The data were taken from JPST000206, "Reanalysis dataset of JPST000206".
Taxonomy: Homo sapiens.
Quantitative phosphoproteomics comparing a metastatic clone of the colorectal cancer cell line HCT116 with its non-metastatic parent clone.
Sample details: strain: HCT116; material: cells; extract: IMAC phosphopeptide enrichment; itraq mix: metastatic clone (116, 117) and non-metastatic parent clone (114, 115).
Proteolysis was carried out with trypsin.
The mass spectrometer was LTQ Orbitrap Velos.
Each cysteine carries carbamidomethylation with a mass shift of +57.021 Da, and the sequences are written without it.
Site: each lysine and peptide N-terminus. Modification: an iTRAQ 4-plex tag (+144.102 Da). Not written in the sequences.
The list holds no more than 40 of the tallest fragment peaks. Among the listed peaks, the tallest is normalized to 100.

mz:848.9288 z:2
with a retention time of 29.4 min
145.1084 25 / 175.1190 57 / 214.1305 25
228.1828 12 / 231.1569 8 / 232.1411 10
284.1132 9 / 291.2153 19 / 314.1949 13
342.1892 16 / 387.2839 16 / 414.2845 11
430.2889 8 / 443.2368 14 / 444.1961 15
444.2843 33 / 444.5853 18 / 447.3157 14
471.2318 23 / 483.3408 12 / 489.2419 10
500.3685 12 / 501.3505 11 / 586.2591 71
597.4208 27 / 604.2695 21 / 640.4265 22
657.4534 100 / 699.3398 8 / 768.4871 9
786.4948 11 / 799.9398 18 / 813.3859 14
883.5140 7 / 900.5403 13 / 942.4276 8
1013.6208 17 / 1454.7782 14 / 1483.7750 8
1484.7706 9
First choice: S[+79.9663]QEDLNEPIKR (prob. 99%)
Modifications: phosphorylation on S1
Backbone bonds with an ion: 6 of 10
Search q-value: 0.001
Protein: CLIP-associating protein 1 (CLASP1, Q7Z460)
Protein positions: 1196-1206
Measured neutral mass: 1695.843 Da
Ions assigned: 175.1190 y1 +R, 447.3157 y2 +K, 657.4534 y4 +PI, 786.4948 y5 +E, 900.5403 y6 +N, 1013.6208 y7 +L, 430.2889 y2-NH3, 640.4265 y4-NH3, 768.4871 y5-H2O, 883.5140 y6-NH3, 342.1892 b2-H3PO4, 471.2318 b3-H3PO4, 586.2591 b4-H3PO4, 699.3398 b5-H3PO4, 813.3859 b6-H3PO4, 942.4276 b7-H3PO4, 284.1132 a1, 799.9398 p-H3PO4++, 483.3408 internal PIK, 145.1084 whole tag